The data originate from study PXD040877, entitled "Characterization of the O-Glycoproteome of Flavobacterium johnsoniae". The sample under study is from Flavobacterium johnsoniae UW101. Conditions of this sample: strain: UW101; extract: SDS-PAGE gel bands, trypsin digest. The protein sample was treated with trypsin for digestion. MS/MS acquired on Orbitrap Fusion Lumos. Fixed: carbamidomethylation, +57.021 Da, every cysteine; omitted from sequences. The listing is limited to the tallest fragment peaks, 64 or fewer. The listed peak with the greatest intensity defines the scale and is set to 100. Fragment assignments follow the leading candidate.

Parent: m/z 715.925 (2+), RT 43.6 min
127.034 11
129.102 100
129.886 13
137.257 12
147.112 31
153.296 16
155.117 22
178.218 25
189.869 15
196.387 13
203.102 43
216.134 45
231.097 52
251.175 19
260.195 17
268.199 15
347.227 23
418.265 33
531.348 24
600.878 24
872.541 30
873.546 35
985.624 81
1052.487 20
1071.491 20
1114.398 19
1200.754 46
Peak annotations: [(147.112, "y1 +K"), (260.195, "y2 +L"), (347.227, "y3 +S"), (418.265, "y4 +A"), (531.348, "y5 +L"), (872.541, "y8 +DLI"), (985.624, "y9 +L"), (1200.754, "y11 +SK"), (600.878, "y11++"), (231.097, "b2 +TE"), (129.102, "y1-H2O"), (203.102, "a2"), (216.134, "SK internal")]
Candidates:
- TESKLDLILASLK: confident
Mods: none; Molecular formula: C64H115N15O21; Monoisotopic mass: 1429.8392 Da; From protein: MscS Mechanosensitive ion channel (Fjoh_2049, A5FI89); Protein's organism: Flavobacterium johnsoniae; Observed mass: 1429.835 Da; Order taken from the database: T1-E2, S3-K4, D6-I8